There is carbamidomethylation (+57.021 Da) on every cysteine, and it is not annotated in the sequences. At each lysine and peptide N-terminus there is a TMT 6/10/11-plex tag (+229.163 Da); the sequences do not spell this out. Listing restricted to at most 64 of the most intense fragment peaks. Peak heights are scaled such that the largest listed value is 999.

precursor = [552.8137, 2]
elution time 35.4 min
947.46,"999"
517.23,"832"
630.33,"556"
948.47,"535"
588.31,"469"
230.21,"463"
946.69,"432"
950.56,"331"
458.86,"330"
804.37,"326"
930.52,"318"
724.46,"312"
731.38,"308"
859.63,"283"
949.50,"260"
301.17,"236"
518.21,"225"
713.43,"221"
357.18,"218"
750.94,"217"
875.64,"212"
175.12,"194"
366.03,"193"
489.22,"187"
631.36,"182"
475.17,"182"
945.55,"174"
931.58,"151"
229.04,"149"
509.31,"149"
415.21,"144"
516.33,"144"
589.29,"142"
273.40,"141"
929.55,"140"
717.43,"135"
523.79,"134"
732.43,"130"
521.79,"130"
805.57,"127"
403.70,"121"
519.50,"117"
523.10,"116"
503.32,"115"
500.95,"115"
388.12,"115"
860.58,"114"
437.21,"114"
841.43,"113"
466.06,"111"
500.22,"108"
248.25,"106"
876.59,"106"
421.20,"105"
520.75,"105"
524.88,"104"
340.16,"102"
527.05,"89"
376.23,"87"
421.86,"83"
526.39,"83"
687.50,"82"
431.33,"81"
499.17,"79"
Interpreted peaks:
175.12	y1 +R
475.17	y4 +TQA
588.31	y5 +L
717.43	y6 +E
804.37	y7 +S
301.17	b1 +A
388.12	b2 +S
517.23	b3 +E
630.33	b4 +L
731.38	b5 +T
930.52	b7 +QA
357.18	y3-NH3
499.17	b3-H2O
713.43	b5-H2O
841.43	b6-H2O
489.22	a3
518.21	b3 13C
589.29	y5 13C
631.36	b4 13C
732.43	b5 13C
931.58	b7 13C
Best hit: ASELTQAR (99%)
Mods: only the fixed ones
Mass error: -0.8 ppm
Intensity explained: 39%
Cleavages seen: 6 of 7
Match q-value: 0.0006
Residues the ladder does not order: Q6-A7

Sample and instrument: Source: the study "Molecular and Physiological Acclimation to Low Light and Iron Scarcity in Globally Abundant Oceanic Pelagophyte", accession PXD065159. Organism of origin: Pelagomonas calceolata. Recorded for this sample: strain: CCMP1756; material: cells; medium: Aquil synthetic seawater; mixed conditions: iron replete, deplete and resupply at high and low light, day and night, plus pooled reference; fraction: 4. For digestion, trypsin was used. The instrument was LTQ Orbitrap Velos, and the fragmentation method was CID. Fragment tolerance: 0.5 m/z.